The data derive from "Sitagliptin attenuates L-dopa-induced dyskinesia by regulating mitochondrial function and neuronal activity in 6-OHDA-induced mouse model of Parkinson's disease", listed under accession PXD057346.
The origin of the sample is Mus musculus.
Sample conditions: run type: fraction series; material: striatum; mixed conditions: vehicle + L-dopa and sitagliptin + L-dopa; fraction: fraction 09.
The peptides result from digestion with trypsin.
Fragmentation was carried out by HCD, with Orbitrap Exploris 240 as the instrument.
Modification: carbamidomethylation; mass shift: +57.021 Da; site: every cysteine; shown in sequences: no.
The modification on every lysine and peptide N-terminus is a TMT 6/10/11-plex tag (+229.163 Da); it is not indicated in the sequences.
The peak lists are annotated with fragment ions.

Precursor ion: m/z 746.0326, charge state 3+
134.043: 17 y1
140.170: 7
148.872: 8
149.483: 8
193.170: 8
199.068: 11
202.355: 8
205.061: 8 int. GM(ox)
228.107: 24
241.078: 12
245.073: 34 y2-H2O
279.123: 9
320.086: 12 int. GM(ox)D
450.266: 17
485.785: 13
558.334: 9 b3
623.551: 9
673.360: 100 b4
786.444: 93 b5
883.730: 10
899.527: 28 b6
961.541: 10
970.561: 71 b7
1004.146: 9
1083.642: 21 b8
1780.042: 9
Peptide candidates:
* SLQDIIAILGM(ox)DELSEED, probability 0.90
Elemental formula: C92[13C]4H159N20[15N]O37S | Calculated mass: 2235.1031 Da | Error: -12.1 ppm | Intensity explained: 70% | Bonds covered: 7 of 17 | Source protein: ATP synthase F(1) complex catalytic subunit beta, mitochondrial (Atp5f1b, P56480) | Position in protein: 433-450 | Taxon: Mus musculus | Measured neutral mass: 2235.076 Da